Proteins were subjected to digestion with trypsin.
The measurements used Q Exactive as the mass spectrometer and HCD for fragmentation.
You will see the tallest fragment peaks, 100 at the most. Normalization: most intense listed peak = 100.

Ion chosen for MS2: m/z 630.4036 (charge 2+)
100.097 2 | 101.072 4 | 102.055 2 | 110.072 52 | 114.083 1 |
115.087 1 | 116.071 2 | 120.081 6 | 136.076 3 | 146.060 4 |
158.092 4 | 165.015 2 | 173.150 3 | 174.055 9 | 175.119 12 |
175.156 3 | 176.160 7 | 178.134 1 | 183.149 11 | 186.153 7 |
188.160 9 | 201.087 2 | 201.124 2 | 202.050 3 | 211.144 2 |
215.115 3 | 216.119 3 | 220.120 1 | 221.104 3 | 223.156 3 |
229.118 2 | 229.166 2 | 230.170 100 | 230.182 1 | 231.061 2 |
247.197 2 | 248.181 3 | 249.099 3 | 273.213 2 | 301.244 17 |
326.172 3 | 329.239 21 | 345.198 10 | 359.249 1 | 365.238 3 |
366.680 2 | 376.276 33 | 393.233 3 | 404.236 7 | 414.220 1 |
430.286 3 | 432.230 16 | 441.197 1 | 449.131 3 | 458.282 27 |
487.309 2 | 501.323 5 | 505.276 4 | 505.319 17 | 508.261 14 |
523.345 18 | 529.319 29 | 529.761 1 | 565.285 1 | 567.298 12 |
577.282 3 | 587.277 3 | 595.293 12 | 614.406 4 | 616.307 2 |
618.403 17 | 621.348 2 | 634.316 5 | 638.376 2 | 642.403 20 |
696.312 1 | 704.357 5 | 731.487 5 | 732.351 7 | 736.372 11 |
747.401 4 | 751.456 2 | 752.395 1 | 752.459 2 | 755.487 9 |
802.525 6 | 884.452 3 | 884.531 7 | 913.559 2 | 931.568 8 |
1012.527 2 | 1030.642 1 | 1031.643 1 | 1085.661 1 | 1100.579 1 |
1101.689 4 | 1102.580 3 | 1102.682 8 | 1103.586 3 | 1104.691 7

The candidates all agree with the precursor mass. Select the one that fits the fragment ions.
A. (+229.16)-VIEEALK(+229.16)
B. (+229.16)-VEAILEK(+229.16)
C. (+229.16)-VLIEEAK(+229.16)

Answer: B, (+229.16)-VEAILEK(+229.16). How many b and y ions match? 4 for A, 12 for B and 4 for C.

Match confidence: 0.99
Interpreted peaks: 102.055 = immonium E, 230.170 = intact tag, 301.244 = a1, 329.239 = b1, 359.249 = y1-NH3, 376.276 = y1, 430.286 = a2, 458.282 = b2, 487.309 = y2-H2O, 501.323 = a3, 505.319 = y2, 529.319 = b3, 614.406 = a4, 618.403 = y3, 642.403 = b4, 731.487 = y4, 755.487 = b5, 802.525 = y5, 884.531 = b6, 913.559 = y6-H2O, 931.568 = y6